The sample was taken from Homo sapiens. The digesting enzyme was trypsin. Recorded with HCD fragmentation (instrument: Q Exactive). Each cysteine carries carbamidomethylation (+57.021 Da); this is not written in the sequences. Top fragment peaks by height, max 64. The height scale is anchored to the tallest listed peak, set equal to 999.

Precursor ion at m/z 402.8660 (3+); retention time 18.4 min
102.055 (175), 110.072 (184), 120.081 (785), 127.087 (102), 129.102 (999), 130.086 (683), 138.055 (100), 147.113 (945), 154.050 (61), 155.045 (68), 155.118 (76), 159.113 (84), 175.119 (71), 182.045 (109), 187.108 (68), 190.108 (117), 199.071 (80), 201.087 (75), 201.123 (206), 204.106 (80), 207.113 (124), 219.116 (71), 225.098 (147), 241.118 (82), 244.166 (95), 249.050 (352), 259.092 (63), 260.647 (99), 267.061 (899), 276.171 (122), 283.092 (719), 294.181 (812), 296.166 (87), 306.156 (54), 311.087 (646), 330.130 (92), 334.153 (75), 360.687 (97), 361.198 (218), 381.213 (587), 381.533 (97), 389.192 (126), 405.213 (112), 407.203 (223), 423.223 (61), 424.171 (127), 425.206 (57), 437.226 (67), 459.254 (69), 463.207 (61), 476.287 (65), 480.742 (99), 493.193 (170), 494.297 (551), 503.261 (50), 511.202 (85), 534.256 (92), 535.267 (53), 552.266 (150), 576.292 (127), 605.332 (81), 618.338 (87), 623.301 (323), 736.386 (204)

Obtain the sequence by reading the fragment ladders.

Precursor: m/z 402.8660; charge: 3+; neutral mass: 1205.576 Da.

From the C-terminus, the y series, with water plus one proton (19.018) as its origin:
y1 147.113: +128.095 = K
y2 294.181: +147.068 = F
y3 423.223: +129.042 = E
y4 552.266: +129.043 = E
y5 623.301: +71.035 = A
y6 736.386: +113.085 = L/I
Whole peptide (MH+) minus the last y ion: 470.20 = a gap of unknown composition

So far the sequence reads [gap 470.20]LAEEFK, with masses in place of the unread parts. Read L as L or I.

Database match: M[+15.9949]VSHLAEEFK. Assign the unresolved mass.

470.20 = M[+15.9949]VSH (calculated 470.195)
Peptide mass: 1205.575 Da (calculated).

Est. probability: 0.99
Ions assigned:
129.102	y1-H2O
147.113	y1
294.181	y2
120.081	imm(F)
130.086	y1-NH3
623.301	y5
407.203	b4-CH4SO
736.386	y6
110.072	imm(H)
102.055	imm(E)
552.266	y4
276.171	y2-H2O
405.213	y3-H2O
480.742	y8^2+
381.533	precursor-CH4SO^3+
534.256	y4-H2O
330.130	internal AEE
219.116	a2
437.226	y7^2+
423.223	y3